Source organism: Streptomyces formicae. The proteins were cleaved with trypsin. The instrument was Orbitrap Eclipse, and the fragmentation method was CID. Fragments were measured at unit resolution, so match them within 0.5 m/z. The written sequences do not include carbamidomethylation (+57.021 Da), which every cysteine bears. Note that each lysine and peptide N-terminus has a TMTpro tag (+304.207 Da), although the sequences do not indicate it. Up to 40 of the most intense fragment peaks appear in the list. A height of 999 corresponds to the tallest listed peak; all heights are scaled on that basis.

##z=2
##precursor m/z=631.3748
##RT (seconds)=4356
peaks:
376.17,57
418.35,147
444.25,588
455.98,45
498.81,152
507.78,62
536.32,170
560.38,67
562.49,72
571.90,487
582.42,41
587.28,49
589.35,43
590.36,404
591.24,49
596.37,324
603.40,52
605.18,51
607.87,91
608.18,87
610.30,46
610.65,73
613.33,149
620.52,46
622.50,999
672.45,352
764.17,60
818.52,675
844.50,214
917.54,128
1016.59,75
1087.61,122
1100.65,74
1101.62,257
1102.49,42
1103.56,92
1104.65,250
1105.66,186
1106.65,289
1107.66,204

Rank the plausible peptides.
* IGDLDVVAR, probability 0.98

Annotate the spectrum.
418.35 = b1, 444.25 = y4, 562.49 = a3, 590.36 = b3, 591.24 = b3 iso1, 622.50 = precursor-H2O^2, 672.45 = y6, 818.52 = b5, 844.50 = y8, 917.54 = b6, 1016.59 = b7, 1087.61 = b8